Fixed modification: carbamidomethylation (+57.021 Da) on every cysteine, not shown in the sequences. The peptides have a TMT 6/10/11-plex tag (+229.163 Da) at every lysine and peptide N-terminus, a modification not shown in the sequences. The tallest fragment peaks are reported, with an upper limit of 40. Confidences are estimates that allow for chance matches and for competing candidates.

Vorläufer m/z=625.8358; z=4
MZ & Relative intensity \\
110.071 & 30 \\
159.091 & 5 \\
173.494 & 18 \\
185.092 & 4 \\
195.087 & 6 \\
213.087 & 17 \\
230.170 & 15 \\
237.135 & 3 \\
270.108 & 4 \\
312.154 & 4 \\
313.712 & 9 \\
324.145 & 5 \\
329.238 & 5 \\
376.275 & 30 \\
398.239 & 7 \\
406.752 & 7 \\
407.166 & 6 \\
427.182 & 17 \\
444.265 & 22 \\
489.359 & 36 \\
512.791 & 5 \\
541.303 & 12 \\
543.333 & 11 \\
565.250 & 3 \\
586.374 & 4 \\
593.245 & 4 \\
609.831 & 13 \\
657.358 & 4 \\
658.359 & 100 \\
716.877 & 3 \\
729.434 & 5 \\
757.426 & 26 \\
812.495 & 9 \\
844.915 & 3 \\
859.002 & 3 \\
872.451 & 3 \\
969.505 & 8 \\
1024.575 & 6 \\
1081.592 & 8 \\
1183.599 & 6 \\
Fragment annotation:
m/z 376.28: y_1
m/z 489.36: y_2
m/z 313.71: y_3²⁺
m/z 812.50: y_4
m/z 406.75: y_4²⁺
m/z 1024.58: y_6
m/z 512.79: y_6²⁺
m/z 1081.59: y_7
m/z 541.30: y_7²⁺
m/z 609.83: y_8²⁺
m/z 716.88: y_10²⁺
m/z 872.45: y_13²⁺
m/z 329.24: b_1
m/z 444.27: b_2
m/z 543.33: b_3
m/z 658.36: b_4
m/z 757.43: b_5
m/z 969.51: b_7
m/z 1183.60: b_9
m/z 844.92: b_14²⁺
m/z 398.24: y_4-NH3²⁺
m/z 729.43: a_5
m/z 185.09: internal PD-CO
m/z 195.09: internal HG
m/z 213.09: internal PD
m/z 237.14: internal VH
m/z 270.11: internal GPD
m/z 312.15: internal DVP
m/z 324.15: internal WH
m/z 407.17: internal HGPD
m/z 427.18: internal DVPD
m/z 110.07: H immonium
m/z 159.09: W immonium
m/z 230.17: tag ion
Rank 1: VDVDVPDVDVHGPDWHLK
Certainty: confident
Formula: C108[13C]8H176N26[15N]2O33
Monoisotopic mass: 2499.3164 Da
Precursor error: -0.9 ppm
Share of listed intensity explained: 93%
Measured neutral mass: 2499.314 Da

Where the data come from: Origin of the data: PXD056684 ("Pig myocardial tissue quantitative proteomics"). Organism of origin: Sus scrofa domesticus. Sample conditions: strain: Large White; material: myocardial tissue. Proteolysis was carried out with trypsin. The fragmentation method was HCD, and the measurements were made on Orbitrap Fusion.